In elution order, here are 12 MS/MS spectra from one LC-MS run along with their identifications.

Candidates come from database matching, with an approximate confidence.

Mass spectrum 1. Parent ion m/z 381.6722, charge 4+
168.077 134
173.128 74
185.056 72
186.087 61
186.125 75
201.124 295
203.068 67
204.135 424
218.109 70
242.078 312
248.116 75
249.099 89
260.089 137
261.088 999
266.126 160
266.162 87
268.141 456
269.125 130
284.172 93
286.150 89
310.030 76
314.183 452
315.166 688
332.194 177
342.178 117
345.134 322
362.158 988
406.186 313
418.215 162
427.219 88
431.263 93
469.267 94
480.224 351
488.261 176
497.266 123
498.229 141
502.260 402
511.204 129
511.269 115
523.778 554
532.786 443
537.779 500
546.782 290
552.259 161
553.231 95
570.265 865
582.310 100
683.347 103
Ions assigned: 284.172 y2 +HK, 570.265 y5 +GDN, 683.347 y6 +I, 342.178 y6²⁺, 266.126 b2 +HQ, 511.204 b4 +NM, 266.162 y2-H2O, 552.259 y5-H2O, 553.231 y5-NH3, 498.229 y10-H2O²⁺, 248.116 b2-H2O, 249.099 b2-NH3, 362.158 b3-H2O, 242.078 GSD-H2O internal, 260.089 GSD internal
Peptide: HQNMAGSDIGDNHK
Probability: 0.90
Modifications: none
Share of listed intensity explained: 30%
Bond coverage: 5 of 13
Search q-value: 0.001
Species: Pseudomonas aeruginosa
Residues the ladder does not order: H1-Q2, N3-M4, A5-D8, G10-N12, H13-K14

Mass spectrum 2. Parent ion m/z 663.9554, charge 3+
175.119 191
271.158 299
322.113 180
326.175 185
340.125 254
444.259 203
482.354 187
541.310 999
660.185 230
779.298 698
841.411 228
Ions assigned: 175.119 y1 +R, 444.259 y4 +PAT, 541.310 y5 +P, 271.158 y5²⁺, 841.411 y8 +GDQ, 779.298 b7
Peptide: GEHPDDQPASDGDQPPATR
Probability: 0.90
Modifications: none
Share of listed intensity explained: 72%
Bond coverage: 5 of 18
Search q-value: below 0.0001
Species: Pseudomonas aeruginosa
Residues the ladder does not order: G1-Q7, P8-D11, G12-Q14, P16-T18

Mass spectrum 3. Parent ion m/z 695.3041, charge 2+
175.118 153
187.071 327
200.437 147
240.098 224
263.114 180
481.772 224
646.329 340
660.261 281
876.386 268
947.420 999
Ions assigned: 175.118 y1 +R, 646.329 y5, 876.386 y7 +DD, 947.420 y8 +A, 187.071 b2 +GE
Peptide: GEQQADDGEVWR
Probability: 0.90
Modifications: none
Share of listed intensity explained: 66%
Bond coverage: 5 of 11
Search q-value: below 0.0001
Species: Pseudomonas aeruginosa
Residues the ladder does not order: G1-E2, G8-W11

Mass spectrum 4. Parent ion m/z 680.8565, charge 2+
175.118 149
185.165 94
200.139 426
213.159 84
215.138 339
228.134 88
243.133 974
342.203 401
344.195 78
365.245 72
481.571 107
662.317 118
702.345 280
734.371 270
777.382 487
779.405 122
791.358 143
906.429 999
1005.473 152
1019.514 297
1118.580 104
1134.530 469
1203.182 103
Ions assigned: 175.118 y1 +R, 734.371 y7, 906.429 y9 +GD, 1019.514 y10 +I, 1118.580 y11 +V, 243.133 b2 +IE, 342.203 b3 +V, 215.138 a2, 185.165 VI-CO internal, 213.159 VI internal
Peptide: IEVIGDSASNTVR
Probability: 0.90
Modifications: none
Share of listed intensity explained: 58%
Bond coverage: 5 of 12
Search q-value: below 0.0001
Species: Pseudomonas aeruginosa
Residues the ladder does not order: I1-E2, G5-D6, S7-V12

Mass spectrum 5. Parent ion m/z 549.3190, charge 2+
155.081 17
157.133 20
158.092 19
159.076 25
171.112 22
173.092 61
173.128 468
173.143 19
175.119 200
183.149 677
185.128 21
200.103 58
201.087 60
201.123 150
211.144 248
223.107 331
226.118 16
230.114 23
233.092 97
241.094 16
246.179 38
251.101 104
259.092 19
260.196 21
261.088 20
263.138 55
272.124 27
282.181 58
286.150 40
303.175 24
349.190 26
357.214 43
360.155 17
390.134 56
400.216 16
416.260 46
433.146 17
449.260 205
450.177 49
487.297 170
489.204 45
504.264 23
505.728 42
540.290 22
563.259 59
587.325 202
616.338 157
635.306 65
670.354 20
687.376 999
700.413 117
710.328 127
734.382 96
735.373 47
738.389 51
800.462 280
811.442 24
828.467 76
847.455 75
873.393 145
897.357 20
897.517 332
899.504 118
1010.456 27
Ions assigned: 175.119 y1 +R, 303.175 y2 +Q, 416.260 y3 +I, 487.297 y4 +A, 616.338 y5 +E, 687.376 y6 +A, 800.462 y7 +I, 897.517 y8 +P, 449.260 y8²⁺, 201.123 b2 +SI, 158.092 y1-NH3, 286.150 y2-NH3, 670.354 y6-NH3, 173.128 a2, 157.133 IA-CO internal, 173.092 AE-CO internal, 183.149 IP-CO internal, 185.128 IA internal, 201.087 AE internal, 211.144 IP internal, 272.124 AEA internal, 282.181 PIA internal
Peptide: SIPIAEAIQR
Probability: 0.99
Modifications: none
Share of listed intensity explained: 63%
Bond coverage: 8 of 9
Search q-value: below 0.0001
Species: Pseudomonas aeruginosa
Residues the ladder does not order: S1-I2
Probably co-isolated: YNGSVNHYFLC[+57.0215]DR [z=3] - 450.177 y3, 563.259 y4, 710.328 y5, 873.393 y6

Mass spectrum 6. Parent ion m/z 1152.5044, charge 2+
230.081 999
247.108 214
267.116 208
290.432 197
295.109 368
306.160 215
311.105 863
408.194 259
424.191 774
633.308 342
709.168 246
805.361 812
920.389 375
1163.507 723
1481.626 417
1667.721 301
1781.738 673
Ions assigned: 306.160 y2 +MR, 633.308 y6, 805.361 y8 +GD, 920.389 y9 +D, 1163.507 y12 +GSV, 1481.626 y15 +GNF, 1781.738 y18 +DGQ, 311.105 b2 +YM[+15.9949], 424.191 b3 +L, 247.108 b2-CH4SO
Peptide: YM[+15.9949]LVDGQGNFGSVDGDNAAAMR
Probability: 0.90
Modifications: oxidation on M2
Share of listed intensity explained: 68%
Bond coverage: 9 of 21
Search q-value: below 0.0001
Species: Pseudomonas aeruginosa
Residues the ladder does not order: Y1-M2, D5-Q7, G8-F10, G11-V13, G15-D16, N17-A20, M21-R22

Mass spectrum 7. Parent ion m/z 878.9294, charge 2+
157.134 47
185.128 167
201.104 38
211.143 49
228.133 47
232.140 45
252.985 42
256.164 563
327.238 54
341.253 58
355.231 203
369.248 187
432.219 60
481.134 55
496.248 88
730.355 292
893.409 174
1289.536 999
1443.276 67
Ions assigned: 432.219 y4, 1289.536 y12, 185.128 b2 +IA, 256.164 b3 +A, 369.248 b4 +L, 157.134 a2, 341.253 a4, 355.231 AALV internal
Peptide: IAALVPMEQAADDAGER
Probability: 0.90
Modifications: none
Share of listed intensity explained: 71%
Bond coverage: 5 of 16
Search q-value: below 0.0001
Species: Pseudomonas aeruginosa
Residues the ladder does not order: I1-A2, P6-D13, A14-R17

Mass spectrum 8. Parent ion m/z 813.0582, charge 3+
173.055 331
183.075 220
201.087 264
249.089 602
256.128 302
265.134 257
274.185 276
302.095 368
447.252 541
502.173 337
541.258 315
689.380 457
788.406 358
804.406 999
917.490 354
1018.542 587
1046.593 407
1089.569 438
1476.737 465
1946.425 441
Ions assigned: 447.252 y4, 689.380 y6 +LE, 804.406 y7 +D, 917.490 y8 +L, 1018.542 y9 +T, 1089.569 y10 +A, 173.055 b2 +GD, 302.095 b3 +E, 502.173 b5 +AE, 183.075 EA-H2O internal, 201.087 EA internal, 249.089 TM[+15.9949] internal
Peptide: GDEAEVTM[+15.9949]IPSTTATLDLETAQK
Probability: 0.90
Modifications: oxidation on M8
Share of listed intensity explained: 66%
Bond coverage: 9 of 22
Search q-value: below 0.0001
Species: Pseudomonas aeruginosa
Residues the ladder does not order: G1-D2, A4-E5, V6-T13, L18-E19, T20-K23

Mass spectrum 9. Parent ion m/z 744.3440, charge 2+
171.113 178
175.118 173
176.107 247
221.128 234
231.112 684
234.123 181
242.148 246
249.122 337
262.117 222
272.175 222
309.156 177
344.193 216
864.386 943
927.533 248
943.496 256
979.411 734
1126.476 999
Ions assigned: 175.118 y1 +R, 864.386 y8, 979.411 y9 +D, 1126.476 y10 +F, 249.122 b2 +FT, 231.112 b2-H2O, 344.193 b3-H2O, 221.128 a2
Peptide: FTLFDSEEAAMAR
Probability: 0.90
Modifications: none
Share of listed intensity explained: 69%
Bond coverage: 5 of 12
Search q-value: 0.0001
Species: Pseudomonas aeruginosa
Residues the ladder does not order: F1-T2, S6-A12

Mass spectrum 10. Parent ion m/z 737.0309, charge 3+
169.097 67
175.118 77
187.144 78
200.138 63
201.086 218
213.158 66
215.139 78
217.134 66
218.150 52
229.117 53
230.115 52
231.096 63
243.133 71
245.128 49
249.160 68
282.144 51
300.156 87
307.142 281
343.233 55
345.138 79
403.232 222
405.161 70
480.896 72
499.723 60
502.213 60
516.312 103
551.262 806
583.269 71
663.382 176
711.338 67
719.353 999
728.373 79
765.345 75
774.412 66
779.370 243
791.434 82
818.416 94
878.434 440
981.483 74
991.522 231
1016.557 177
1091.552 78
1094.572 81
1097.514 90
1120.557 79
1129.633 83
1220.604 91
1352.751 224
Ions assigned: 307.142 y2 +C[+57.0215]K, 551.262 y4 +PF, 719.353 y6 +PA, 818.416 y7 +V, 981.483 y8 +Y, 1094.572 y9 +I, 201.086 b2 +EA, 300.156 b3 +V, 282.144 b3-H2O, 583.269 b6-H2O, 1097.514 b12-H2O, 169.097 PA internal, 213.158 VI internal, 217.134 PF-CO internal, 229.117 VE internal, 230.115 ATG internal, 245.128 PF internal, 405.161 PFC[+57.0215] internal
Peptide: EAVEATGAEASVIYVPAPFC[+57.0215]K
Probability: 0.90
Modifications: carbamidomethylation on C20
Share of listed intensity explained: 49%
Bond coverage: 8 of 20
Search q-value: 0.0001
Species: Pseudomonas aeruginosa
Residues the ladder does not order: E1-A2, E4-V12, P16-A17, P18-F19, C20-K21
Probably co-isolated: LGEHNIDVLEGNEQFINAAK [z=3] - 218.150 y2, 516.312 y5, 663.382 y6, 779.370 b7, 791.434 y7, 878.434 b8, 991.522 b9, 1120.557 b10

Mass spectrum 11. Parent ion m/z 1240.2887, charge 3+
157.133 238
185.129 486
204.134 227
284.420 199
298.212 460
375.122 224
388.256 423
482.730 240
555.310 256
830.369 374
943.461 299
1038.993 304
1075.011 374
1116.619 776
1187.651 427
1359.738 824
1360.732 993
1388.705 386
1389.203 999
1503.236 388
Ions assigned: 204.134 y2 +GK, 388.256 y4 +LA, 1116.619 y11, 1187.651 y12 +A, 1359.738 y14 +TA, 1388.705 y27²⁺, 185.129 b2 +AL, 298.212 b3 +I, 555.310 b5 +EQ, 830.369 b7 +C[+57.0215]D, 943.461 b8 +I, 1038.993 b18²⁺, 157.133 a2, 1360.732 y14 iso1, 1389.203 y27²⁺ iso1
Peptide: ALIEQC[+57.0215]DIPVFHDDQHGTAIVTAAGMLNALELAGK
Probability: 0.90
Modifications: carbamidomethylation on C6
Share of listed intensity explained: 84%
Bond coverage: 11 of 34
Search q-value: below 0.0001
Species: Pseudomonas aeruginosa
Residues the ladder does not order: A1-L2, E4-Q5, C6-D7, P9-T18, A19-V21, T22-A23, G25-E31, L32-A33, G34-K35

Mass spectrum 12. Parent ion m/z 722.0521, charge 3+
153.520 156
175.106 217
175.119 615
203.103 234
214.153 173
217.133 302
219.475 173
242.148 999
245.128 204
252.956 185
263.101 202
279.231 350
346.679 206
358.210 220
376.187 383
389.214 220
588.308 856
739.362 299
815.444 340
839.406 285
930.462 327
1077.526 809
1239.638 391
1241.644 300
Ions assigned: 175.119 y1 +R, 389.214 y3 +VD, 588.308 y5 +QA, 815.444 y7 +NI, 930.462 y8 +D, 1077.526 y9 +F, 242.148 b2 +LQ, 214.153 a2, 217.133 PF-CO internal, 245.128 PF internal, 263.101 FD internal, 358.210 LPF internal, 376.187 IFD internal
Peptide: LQIFDLPFLFDNIQAVDR
Probability: 0.90
Modifications: none
Share of listed intensity explained: 67%
Bond coverage: 7 of 17
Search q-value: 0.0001
Species: Pseudomonas aeruginosa
Residues the ladder does not order: L1-Q2, I3-L9, N12-I13, Q14-A15, V16-D17

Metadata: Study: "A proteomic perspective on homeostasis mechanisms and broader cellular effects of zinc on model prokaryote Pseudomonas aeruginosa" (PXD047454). The sample originates from Pseudomonas aeruginosa PAO1. Experimental condition: material: cells; medium: M9 minimal medium; time: 16 h (mid-log phase). Cleaved with trypsin. Instrument for these spectra: Q Exactive.